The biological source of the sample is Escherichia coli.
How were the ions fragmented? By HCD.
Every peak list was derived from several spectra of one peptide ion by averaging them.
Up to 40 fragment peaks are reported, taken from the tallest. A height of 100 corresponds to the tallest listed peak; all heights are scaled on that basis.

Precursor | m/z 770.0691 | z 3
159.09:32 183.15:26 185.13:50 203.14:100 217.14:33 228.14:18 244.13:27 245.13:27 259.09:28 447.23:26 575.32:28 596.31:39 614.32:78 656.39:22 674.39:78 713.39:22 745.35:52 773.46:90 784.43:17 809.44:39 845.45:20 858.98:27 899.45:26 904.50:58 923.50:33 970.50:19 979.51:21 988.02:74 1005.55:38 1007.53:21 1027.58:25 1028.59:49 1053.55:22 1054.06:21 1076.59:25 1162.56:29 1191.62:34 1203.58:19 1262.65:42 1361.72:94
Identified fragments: 185.13 = b(2), 203.14 = y(2), 217.14 = internal ML-CO, 228.14 = internal QV, 244.13 = internal DK, 245.13 = internal ML, 259.09 = internal EE, 447.23 = b(4), 575.32 = b(5), 596.31 = b(11)^2, 656.39 = b(6)-H2O, 674.39 = b(6), 773.46 = b(7), 809.44 = b(15)^2, 858.98 = b(16)^2, 904.50 = b(8), 923.50 = b(17)^2, 979.51 = b(18)-NH3^2, 988.02 = b(18)^2, 1005.55 = b(9), 1053.55 = b(19)^2, 1054.06 = b(19)^2 isotope, 1076.59 = b(10), 1191.62 = b(11), 1262.65 = b(12), 1361.72 = b(13)
Putative IDs:
1. IAFDKVVMTADAVKQVEEMLA [0.99]
Chemical formula: C102H170N24O32S2
Protein match: Large ribosomal subunit protein uL4 (rplD, P60723)
Position in protein: 181-201
Order not shown by the fragments: I1-A2, F3-D4, K14-Q15, L20-A21